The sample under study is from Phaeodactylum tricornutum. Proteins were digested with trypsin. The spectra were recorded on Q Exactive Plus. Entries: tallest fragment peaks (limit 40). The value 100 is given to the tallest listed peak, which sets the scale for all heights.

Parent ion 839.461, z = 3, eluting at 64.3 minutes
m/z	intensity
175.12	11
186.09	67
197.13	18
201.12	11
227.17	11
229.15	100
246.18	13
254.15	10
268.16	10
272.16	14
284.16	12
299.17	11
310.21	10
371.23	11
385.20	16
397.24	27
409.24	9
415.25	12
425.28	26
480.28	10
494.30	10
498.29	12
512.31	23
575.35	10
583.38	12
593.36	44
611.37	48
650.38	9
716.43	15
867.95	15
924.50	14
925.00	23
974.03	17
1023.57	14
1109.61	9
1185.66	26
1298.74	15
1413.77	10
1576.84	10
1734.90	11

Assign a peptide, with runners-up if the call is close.
GQLTAVVLSAYDLPSREPPLYVK (confidence 99%)

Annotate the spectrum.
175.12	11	unknown
186.09	67	b2
197.13	18	unknown
201.12	11	internal LS
227.17	11	unknown
229.15	100	y2-NH3
246.18	13	y2
254.15	10	internal TAV-H2O
268.16	10	unknown
272.16	14	internal TAV
284.16	12	unknown
299.17	11	b3
310.21	10	unknown
371.23	11	internal TAVV
385.20	16	unknown
397.24	27	unknown
409.24	9	y3
415.25	12	unknown
425.28	26	unknown
480.28	10	unknown
494.30	10	unknown
498.29	12	unknown
512.31	23	unknown
575.35	10	unknown
583.38	12	unknown
593.36	44	unknown
611.37	48	unknown
650.38	9	unknown
716.43	15	y6
867.95	15	y15²⁺
924.50	14	y16²⁺
925.00	23	y16²⁺ M+1
974.03	17	y17²⁺
1023.57	14	y18²⁺
1109.61	9	y20²⁺
1185.66	26	y10
1298.74	15	y11
1413.77	10	y12
1576.84	10	y13
1734.90	11	y15

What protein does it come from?
Transmembrane protein (PTTT1_LOCUS23403, A0A8J9X425), residues 36 to 58.

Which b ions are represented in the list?
b2 and b3.

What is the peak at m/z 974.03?
m/z 974.03 is labelled y17²⁺, which refers to the last 17 residues (VLSAYDLPSREPPLYVK), charge 2+.